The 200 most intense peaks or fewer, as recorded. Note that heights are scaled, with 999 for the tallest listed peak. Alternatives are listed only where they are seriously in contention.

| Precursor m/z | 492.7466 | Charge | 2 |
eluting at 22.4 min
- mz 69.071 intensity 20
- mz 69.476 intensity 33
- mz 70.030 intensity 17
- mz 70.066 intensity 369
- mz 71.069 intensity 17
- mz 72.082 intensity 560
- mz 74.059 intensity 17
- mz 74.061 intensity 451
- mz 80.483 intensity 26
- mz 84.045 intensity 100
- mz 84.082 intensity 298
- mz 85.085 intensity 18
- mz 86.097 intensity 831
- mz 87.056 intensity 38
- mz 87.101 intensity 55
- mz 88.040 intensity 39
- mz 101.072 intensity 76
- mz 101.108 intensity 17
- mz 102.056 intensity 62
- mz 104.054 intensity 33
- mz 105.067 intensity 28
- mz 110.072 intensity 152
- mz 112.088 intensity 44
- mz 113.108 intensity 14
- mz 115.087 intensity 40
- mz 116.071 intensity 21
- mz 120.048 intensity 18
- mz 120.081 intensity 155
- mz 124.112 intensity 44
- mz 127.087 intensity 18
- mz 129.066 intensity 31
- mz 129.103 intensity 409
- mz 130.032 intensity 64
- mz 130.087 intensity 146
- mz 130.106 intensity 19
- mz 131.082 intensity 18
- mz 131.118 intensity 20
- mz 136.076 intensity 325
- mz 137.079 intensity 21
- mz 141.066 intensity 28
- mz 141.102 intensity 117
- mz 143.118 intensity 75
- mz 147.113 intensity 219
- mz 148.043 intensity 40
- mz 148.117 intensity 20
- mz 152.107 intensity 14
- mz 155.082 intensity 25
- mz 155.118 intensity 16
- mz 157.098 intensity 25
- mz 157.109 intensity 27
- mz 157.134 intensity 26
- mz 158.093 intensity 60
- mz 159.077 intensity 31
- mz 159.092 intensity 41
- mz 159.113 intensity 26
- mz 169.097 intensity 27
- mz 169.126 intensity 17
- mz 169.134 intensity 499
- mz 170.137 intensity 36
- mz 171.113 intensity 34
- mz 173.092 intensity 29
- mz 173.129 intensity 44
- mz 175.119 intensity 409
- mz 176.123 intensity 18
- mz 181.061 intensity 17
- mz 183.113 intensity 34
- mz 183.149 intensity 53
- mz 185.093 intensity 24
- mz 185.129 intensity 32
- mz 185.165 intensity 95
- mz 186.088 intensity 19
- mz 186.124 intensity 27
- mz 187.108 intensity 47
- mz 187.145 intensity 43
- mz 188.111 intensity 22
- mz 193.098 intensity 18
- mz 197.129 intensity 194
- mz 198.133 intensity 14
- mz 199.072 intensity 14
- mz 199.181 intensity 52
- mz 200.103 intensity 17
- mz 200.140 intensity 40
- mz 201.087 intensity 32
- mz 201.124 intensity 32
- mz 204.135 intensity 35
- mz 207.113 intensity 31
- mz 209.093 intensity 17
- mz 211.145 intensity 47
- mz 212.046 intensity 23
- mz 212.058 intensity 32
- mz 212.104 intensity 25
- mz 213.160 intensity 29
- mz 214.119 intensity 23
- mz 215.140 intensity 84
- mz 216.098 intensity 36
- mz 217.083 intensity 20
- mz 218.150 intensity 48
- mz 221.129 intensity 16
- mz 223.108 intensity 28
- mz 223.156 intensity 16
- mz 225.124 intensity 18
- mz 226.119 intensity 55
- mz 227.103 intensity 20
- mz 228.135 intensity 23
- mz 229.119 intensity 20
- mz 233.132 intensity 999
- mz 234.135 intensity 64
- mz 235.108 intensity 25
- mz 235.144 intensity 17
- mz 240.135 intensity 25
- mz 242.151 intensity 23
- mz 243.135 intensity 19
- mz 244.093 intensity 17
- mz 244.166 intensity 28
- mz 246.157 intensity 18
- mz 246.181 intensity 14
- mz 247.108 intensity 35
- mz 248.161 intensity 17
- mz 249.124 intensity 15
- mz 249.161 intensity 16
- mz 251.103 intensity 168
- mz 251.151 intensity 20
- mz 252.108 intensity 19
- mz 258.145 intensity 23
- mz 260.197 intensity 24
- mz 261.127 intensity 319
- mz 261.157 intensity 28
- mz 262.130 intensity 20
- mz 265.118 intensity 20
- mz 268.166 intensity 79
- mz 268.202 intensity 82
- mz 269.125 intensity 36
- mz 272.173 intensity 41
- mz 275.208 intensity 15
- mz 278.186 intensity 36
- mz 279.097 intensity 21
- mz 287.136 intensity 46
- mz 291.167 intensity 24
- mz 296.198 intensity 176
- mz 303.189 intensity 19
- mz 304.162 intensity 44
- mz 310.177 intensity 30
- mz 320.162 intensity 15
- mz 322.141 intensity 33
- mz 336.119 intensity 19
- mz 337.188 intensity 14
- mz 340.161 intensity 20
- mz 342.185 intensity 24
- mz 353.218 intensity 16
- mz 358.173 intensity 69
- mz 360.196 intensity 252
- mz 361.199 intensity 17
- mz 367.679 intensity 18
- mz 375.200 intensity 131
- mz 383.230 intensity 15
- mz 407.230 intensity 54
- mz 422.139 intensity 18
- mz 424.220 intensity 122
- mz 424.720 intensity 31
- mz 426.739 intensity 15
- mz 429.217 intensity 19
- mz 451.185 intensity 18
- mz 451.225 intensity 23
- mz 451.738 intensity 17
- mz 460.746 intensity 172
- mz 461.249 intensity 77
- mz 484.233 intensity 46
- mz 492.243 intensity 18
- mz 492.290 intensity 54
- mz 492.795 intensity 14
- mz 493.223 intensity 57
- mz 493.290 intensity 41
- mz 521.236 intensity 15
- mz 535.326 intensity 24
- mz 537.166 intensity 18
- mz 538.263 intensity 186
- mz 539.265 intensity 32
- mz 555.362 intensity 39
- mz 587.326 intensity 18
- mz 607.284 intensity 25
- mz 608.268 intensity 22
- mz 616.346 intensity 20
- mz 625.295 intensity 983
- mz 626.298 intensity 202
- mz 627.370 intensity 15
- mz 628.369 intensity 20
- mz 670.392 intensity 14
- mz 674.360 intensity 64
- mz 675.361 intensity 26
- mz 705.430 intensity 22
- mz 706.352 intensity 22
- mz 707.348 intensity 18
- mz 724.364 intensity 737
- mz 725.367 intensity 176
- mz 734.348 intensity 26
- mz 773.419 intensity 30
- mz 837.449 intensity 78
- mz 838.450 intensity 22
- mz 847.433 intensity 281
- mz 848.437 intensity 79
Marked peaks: 175.119 (y1 +R); 304.162 (y2 +E); 375.200 (y3 +A); 538.263 (y4 +Y); 625.295 (y5 +S); 724.364 (y6 +V); 837.449 (y7 +L); 261.127 (b2 +M(ox)L); 360.196 (b3 +V); 157.109 (y1-18); 158.093 (y1-17); 287.136 (y2-17); 358.173 (y3-17); 521.236 (y4-17); 607.284 (y5-18); 608.268 (y5-17); 706.352 (y6-18); 197.129 (b2-64); 296.198 (b3-64); 342.185 (b3-18); 383.230 (b4-64); 429.217 (b4-18); 120.048 (a1); 233.132 (a2); 460.746 (p-64^2+); 484.233 (p-17^2+); 159.113 (internal VS-28); 169.097 (internal VS-18); 173.092 (internal AE-28); 185.165 (internal LV-28); 187.108 (internal VS); 201.087 (internal AE); 207.113 (internal YA-28); 213.160 (internal LV); 223.108 (internal SY-28); 235.108 (internal YA); 251.103 (internal SY); 322.141 (internal SYA); 451.185 (internal SYAE); 72.082 (V immonium); 84.045 (E-18 immonium); 86.097 (L/I immonium); 102.056 (E immonium); 104.054 (M immonium); 112.088 (R-17 immonium); 136.076 (Y immonium); 87.101 (L/I immonium isotope); 137.079 (Y immonium isotope); 176.123 (y1 isotope); 198.133 (b2-64 isotope); 234.135 (a2 isotope); 252.108 (internal SY isotope); 262.130 (b2 isotope); 361.199 (b3 isotope); 461.249 (p-64^2+ isotope); 539.265 (y4 isotope); 626.298 (y5 isotope); 725.367 (y6 isotope); 838.450 (y7 isotope)
Call: M(ox)LVSYAER
Chance of being right: 99%
Calculated mass: 983.4746 Da
Precursor mass error: +4.1 ppm
Backbone bonds with an ion: 7 of 7
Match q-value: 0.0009
Measured neutral mass: 983.479 Da

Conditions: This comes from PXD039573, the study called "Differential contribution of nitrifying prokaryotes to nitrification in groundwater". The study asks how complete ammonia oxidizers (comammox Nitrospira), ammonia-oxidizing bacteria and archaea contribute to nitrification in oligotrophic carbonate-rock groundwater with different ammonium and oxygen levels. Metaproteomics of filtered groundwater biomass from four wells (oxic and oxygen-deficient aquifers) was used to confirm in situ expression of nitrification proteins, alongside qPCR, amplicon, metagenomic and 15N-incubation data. The sample: material: groundwater filter biomass (0.2 µm); setting: karstic carbonate rock aquifer groundwater; extract: phenol-chloroform protein extract, in-gel tryptic digest. For digestion, trypsin was used. The mass spectrometer used was Q Exactive HF, with HCD as the fragmentation method.